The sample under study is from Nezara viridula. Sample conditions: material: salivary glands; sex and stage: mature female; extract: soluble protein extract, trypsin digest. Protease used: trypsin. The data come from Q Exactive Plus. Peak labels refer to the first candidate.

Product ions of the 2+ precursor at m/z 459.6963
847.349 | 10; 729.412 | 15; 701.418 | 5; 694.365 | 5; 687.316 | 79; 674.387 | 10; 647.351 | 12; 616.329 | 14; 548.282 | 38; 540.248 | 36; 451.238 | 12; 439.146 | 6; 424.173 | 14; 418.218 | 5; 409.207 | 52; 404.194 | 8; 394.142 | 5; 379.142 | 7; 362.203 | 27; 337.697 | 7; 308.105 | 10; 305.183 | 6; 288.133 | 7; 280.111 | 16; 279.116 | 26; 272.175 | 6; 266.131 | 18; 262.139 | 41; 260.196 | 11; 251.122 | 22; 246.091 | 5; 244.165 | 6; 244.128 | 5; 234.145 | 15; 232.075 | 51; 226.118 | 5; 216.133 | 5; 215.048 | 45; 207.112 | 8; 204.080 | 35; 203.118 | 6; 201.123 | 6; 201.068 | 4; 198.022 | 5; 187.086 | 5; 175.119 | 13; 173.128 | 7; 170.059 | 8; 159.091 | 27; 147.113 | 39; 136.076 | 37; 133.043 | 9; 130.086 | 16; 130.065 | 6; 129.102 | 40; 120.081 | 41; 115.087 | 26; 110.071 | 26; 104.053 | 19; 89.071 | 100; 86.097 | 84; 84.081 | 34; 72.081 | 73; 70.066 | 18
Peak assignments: 147.11 y1 +K; 262.14 y2 +D; 409.21 y3 +F; 540.25 y4 +M; 687.32 y5 +F; 847.35 y6 +C[+57.0215]; 424.17 y6++; 232.08 b2 +AC[+57.0215]; 379.14 b3 +F; 129.10 y1-H2O; 130.09 y1-NH3; 244.13 y2-H2O; 204.08 a2; 394.14 internal MFD; 439.15 internal C[+57.0215]FM; 84.08 imm. K-NH3; 104.05 imm. M; 120.08 imm. F; 133.04 imm. C(cam)
Assignment: AC[+57.0215]FMFDK
How sure: 99%
Mods: carbamidomethylation on C2
Elemental formula: C41H59N9O11S2
Theoretical neutral mass: 917.3775 Da
Intensity explained: 40%
Cleavages seen: 6 of 6
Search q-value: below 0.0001
Precursor neutral mass: 917.378 Da
Order not shown by the fragments: none
Likely also present: KITTDGLVWGASK [z=3] - 234.15 y2; 305.18 y3; 362.20 y4; 548.28 y5; 616.33 b6; 647.35 y6; 729.41 b7